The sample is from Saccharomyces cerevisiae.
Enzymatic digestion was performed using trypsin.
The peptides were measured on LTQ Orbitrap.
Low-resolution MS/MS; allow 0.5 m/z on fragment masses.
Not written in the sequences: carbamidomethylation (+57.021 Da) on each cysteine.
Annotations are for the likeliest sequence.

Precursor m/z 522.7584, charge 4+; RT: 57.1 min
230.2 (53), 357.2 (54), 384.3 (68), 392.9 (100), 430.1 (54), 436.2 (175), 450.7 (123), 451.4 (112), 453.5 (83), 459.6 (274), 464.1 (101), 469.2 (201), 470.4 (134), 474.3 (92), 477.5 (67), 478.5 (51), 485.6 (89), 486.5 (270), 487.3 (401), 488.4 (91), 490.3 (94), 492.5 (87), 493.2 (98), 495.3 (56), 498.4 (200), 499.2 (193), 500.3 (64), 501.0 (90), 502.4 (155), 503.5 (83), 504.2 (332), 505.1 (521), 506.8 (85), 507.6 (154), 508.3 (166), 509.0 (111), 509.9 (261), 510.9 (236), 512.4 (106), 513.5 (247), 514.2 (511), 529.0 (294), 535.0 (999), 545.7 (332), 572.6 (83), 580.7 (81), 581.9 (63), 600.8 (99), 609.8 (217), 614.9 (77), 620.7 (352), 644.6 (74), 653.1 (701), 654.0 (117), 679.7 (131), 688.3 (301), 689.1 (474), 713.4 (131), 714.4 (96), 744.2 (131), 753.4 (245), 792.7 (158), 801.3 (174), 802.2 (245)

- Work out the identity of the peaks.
  498.4: y4
653.1: y10^2+
688.3: y11^2+
801.3: y13^2+
535.0: y13^3+
620.7: y16^3+
230.2: b2
487.3: b5
713.4: b7
436.2: b9^2+
469.2: b5-18
488.4: b5 iso1

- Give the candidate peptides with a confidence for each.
  TQGSLPEASQYYQHTLHK
Estimated confidence: 0.99
Other possibilities: none close